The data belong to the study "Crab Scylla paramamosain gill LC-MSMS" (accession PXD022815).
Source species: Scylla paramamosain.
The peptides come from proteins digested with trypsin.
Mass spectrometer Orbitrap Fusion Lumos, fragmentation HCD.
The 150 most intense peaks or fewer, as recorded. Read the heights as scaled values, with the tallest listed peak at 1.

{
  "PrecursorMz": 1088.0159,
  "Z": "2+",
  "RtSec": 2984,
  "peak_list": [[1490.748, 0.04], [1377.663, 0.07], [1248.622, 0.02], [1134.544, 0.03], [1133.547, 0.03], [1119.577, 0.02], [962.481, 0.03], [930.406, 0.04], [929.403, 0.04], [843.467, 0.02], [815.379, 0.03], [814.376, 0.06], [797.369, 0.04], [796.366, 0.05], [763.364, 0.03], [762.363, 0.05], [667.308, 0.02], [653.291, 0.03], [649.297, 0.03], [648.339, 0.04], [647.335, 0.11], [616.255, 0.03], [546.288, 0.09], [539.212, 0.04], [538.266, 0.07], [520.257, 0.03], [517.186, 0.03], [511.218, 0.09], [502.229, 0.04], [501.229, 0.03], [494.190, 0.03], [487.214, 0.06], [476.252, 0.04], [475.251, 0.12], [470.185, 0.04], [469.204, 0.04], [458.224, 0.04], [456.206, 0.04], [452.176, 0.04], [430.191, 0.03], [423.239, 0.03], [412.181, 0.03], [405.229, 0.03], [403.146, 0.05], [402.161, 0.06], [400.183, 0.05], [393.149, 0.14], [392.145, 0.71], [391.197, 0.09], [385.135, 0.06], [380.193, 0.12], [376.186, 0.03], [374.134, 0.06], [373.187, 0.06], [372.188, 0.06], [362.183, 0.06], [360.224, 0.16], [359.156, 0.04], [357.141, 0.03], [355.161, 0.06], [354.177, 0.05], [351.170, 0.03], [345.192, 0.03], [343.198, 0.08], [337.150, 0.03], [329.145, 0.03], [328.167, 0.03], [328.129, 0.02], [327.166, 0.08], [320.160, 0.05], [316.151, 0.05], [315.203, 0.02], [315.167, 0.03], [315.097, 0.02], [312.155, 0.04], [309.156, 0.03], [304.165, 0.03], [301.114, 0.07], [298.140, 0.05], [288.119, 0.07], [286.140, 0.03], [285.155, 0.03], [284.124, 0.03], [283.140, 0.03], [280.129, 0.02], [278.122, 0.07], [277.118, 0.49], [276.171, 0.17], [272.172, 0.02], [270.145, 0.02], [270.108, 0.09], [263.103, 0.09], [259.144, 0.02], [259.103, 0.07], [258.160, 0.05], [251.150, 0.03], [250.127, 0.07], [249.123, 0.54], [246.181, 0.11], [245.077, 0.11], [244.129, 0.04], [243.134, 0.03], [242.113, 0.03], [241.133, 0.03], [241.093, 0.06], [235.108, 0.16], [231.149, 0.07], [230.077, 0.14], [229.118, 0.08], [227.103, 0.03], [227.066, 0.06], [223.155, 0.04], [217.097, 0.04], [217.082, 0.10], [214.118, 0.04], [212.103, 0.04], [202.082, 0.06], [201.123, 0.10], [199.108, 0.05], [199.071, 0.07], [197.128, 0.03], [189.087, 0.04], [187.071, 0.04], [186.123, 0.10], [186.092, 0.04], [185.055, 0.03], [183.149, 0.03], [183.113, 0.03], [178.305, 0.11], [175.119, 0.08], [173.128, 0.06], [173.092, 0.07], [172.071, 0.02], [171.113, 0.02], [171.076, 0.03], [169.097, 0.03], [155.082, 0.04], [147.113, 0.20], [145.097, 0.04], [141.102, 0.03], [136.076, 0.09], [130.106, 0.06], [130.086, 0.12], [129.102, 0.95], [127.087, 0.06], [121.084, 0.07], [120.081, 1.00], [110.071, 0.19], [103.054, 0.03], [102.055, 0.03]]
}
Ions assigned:
imm F 120.081
y1-H2O 129.102
b3 392.145
a2 249.123
b2 277.118
y1 147.113
int FK 276.171
y3 360.224
int DF-CO 235.108
int DN 230.077
b3 iso1 393.149
y1-NH3 130.086
y4 475.251
y6 647.335
y2 246.181
int ED 245.077
int DT 217.082
int SL 201.123
int NV-CO 186.123
y5 546.288
a4 511.218
int DF 263.103
int DTA-H2O 270.108
int DFK 391.197
y3-NH3 343.198
int DL 229.118
int ADN 301.114
imm F iso1 121.084
a2 iso1 250.127
b2 iso1 278.122
int DTA 288.119
int GNS 259.103
int TA 173.092
int DFKF 538.266
int DT-H2O 199.071
b6 814.376
int LGNS 372.188
int GNS-H2O 241.093
int TADN 402.161
b3-H2O 374.134
int NS 202.082
int ED-H2O 227.066
int SL-CO 173.128
y1-H2O iso1 130.106
int SLD 316.151
y7 762.363
int DTAD 403.146
b6-H2O 796.366
int SLD-H2O 298.140
int DLGN 400.183
int DT-CO 189.087
int TA-CO 145.097
y6 iso1 648.339
y4-NH3 458.224
b6-H2O iso1 797.369
y4 iso1 476.252
b7 iso1 930.406
b7 929.403
int AD 187.071
b4 539.212
int NV 214.118
int TA-H2O 155.082
imm E 102.055
y9 962.481
int FKF 423.239
int DNV 329.145
b5-H2O 649.297
int NSLD 430.191
int SL-H2O 183.113
int FDL 376.186
b6 iso1 815.379
y7 iso1 763.364
int LGN 285.155
int DLG 286.140
int NSL 315.167
y11 1133.547
y11 iso1 1134.544
int GN 172.071
int LG 171.113
b5 667.308
Candidate: FEDFKFDLGNSLDTADNVK
Chance of being right: 99%
Lower-ranked matches: n/a
Chemical formula: C97H143N23O34; Intensity explained: 74%; Cleavages seen: 15 of 18; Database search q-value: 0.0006; Observed mass: 2174.017 Da; Order taken from the database: F1-E2, G9-N10, S11-L12